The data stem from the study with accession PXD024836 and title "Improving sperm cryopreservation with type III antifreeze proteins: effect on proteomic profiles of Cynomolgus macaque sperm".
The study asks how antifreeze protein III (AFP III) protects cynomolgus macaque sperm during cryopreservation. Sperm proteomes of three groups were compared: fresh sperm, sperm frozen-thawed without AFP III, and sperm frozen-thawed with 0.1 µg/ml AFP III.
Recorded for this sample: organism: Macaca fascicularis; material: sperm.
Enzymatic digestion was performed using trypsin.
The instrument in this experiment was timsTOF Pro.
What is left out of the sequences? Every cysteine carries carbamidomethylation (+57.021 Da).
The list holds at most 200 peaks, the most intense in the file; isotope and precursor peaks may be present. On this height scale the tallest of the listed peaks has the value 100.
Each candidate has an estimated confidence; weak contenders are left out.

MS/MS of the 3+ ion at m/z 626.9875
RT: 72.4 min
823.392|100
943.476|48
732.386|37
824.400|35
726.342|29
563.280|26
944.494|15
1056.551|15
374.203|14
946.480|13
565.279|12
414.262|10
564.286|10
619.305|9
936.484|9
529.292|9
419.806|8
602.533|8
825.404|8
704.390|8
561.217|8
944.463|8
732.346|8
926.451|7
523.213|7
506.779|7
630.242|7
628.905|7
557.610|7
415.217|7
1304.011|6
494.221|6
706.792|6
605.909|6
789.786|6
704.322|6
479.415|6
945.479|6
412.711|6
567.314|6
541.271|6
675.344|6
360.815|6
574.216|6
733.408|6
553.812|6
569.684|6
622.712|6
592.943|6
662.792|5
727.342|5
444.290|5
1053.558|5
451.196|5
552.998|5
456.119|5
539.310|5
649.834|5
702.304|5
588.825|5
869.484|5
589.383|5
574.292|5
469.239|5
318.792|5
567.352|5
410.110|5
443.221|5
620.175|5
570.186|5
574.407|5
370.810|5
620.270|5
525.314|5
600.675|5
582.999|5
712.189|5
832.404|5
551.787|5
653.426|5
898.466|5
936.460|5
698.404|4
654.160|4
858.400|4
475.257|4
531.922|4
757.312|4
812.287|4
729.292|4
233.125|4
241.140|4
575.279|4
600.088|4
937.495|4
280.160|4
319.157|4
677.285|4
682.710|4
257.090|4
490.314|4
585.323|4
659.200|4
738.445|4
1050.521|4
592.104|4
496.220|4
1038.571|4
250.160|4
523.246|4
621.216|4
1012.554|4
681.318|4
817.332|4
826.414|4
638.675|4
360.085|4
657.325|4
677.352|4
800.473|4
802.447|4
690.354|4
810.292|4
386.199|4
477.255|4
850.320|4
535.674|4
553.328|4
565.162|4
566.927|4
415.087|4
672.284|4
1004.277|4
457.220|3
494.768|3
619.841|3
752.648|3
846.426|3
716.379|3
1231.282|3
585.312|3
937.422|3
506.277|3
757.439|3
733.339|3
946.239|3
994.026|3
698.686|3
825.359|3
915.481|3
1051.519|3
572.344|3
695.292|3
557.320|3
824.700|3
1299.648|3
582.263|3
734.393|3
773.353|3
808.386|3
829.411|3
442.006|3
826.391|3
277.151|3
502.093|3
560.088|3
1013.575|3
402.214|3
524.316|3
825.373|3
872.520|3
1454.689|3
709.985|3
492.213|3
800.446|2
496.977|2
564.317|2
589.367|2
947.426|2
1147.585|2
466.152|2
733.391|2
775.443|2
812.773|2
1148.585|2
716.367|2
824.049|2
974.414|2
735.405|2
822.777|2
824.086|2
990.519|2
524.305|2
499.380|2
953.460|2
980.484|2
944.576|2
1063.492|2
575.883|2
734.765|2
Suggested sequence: KLDLDFPNLPYLMDGK (prob. 99%)
Molecular formula: C87H135N19O25S
Theoretical neutral mass: 1877.9597 Da
Precursor mass error: -10.1 ppm
Matched intensity: 37%
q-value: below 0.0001
Measured neutral mass: 1877.941 Da
Assigned peaks: 319.157 = y3, 374.203 = internal-LPY, 415.217 = b7++, 557.320 = a5, 563.280 = y5, 564.286 = y5 13C, 565.279 = y10-H2O++, 567.314 = b5-H2O, 574.292 = y10++, 585.323 = b5, 620.270 = internal-PYLMD, 649.834 = b11-H2O++, 677.285 = internal-PYLMDG, 704.390 = a6, 726.342 = y6, 727.342 = y6 13C, 732.386 = b6, 733.391 = b6 13C, 823.392 = y7, 824.400 = y7 13C, 829.411 = b14-H2O++, 858.400 = b15-NH3++, 915.481 = a8, 926.451 = b8-NH3, 936.484 = y8, 937.495 = y8 13C, 943.476 = b8, 1038.571 = b9-H2O, 1050.521 = y9, 1051.519 = y9 13C, 1056.551 = b9, 1147.585 = y10, 1148.585 = y10 13C, 1299.648 = b11-NH3